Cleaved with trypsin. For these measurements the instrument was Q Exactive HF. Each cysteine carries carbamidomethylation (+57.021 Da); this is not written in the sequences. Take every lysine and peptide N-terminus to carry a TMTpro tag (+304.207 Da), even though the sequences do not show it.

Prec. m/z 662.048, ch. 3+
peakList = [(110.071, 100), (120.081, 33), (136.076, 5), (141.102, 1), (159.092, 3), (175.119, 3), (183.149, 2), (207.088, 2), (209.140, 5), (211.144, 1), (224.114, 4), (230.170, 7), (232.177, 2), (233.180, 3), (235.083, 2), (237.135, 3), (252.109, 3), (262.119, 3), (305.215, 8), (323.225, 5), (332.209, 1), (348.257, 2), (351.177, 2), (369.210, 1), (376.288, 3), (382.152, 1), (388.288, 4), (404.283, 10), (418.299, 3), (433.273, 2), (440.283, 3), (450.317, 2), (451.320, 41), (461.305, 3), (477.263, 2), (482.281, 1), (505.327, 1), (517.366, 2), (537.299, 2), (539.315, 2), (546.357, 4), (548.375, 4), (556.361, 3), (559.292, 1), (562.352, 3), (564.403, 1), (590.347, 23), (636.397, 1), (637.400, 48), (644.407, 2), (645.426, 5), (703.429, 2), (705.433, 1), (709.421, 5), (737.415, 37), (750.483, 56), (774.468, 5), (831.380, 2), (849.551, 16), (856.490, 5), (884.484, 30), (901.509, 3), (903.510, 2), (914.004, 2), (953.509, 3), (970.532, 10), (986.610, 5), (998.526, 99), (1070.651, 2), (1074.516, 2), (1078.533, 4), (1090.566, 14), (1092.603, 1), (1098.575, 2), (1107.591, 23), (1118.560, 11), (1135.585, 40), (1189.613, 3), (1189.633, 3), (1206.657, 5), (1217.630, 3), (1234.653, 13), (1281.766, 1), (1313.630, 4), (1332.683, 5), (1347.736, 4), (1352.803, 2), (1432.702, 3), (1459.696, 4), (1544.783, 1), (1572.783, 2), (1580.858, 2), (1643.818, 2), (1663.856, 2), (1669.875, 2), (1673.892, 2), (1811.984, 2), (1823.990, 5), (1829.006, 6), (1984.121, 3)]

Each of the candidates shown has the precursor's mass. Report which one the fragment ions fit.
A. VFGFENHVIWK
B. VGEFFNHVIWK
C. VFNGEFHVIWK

Option B.

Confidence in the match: 99%
Marked peaks: y1+ = 451.320 | y2+ = 637.400 | y3+ = 750.483 | y4+ = 849.551 | y5+ = 986.610 | y10+ = 1580.858 | b1+ = 404.283 | b2+ = 461.305 | b3+ = 590.347 | b4+ = 737.415 | b5+ = 884.484 | b6+ = 998.526 | b7+ = 1135.585 | b8+ = 1234.653 | b9+ = 1347.736 | b7-NH3+ = 1118.560 | b7-H2O++ = 559.292 | b8-NH3+ = 1217.630 | a1+ = 376.288 | a3+ = 562.352 | a4+ = 709.421 | a5+ = 856.490 | a6+ = 970.532 | a7+ = 1107.591 | a8+ = 1206.657 | parent+ = 1984.121 | internal HV-CO = 209.140 | internal NH-CO = 224.114 | internal HV = 237.135 | internal NH = 252.109 | internal FN = 262.119 | internal NHV = 351.177 | imm. H = 110.071 | imm. F = 120.081 | imm. W = 159.092 | tag ion = 305.215